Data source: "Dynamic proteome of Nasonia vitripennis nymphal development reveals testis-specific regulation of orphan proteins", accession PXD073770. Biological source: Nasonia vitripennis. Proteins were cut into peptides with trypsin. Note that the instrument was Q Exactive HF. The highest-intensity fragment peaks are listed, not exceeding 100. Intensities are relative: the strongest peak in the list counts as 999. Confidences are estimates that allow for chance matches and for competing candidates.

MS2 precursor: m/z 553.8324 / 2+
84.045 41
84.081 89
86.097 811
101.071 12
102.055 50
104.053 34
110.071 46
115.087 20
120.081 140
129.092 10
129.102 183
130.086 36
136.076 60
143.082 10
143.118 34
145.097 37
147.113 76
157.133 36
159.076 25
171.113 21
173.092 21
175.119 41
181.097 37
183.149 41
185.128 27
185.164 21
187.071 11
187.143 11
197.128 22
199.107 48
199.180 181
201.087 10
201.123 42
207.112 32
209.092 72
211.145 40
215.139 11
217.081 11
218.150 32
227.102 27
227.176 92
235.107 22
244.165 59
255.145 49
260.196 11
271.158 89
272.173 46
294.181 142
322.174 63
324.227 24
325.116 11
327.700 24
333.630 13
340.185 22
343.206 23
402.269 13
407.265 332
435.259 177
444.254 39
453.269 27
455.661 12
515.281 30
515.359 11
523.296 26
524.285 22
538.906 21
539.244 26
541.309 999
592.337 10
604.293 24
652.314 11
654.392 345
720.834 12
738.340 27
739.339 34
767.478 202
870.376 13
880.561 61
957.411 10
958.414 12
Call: EPIILPTAPR - almost certain, 99%
Mods: none | Elemental formula: C51H87N13O14 | Bonds covered: 8 of 9 | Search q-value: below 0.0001 | Protein: RRM domain-containing protein (100115497, A0A7M7M6K2) | Protein positions: 55-64 | Organism: Nasonia vitripennis | Order not fixed by the main ion series: E1-P2
Peak labels: 175.119: y1 +R; 272.173: y2 +P; 343.206: y3 +A; 444.254: y4 +T; 541.309: y5 +P; 271.158: y5++; 654.392: y6 +L; 327.700: y6++; 767.478: y7 +I; 880.561: y8 +I; 227.102: b2 +EP; 340.185: b3 +I; 453.269: b4 +I; 255.145: y2-NH3; 523.296: y5-H2O; 524.285: y5-NH3; 209.092: b2-H2O; 322.174: b3-H2O; 435.259: b4-H2O; 102.055: a1; 199.107: a2; 145.097: internal-TA-CO; 173.092: internal-TA; 183.149: internal-PI-CO; 199.180: internal-II-CO; 211.145: internal-PI; 227.176: internal-II; 324.227: internal-PII; 84.045: E-H2O immonium; 86.097: L/I immonium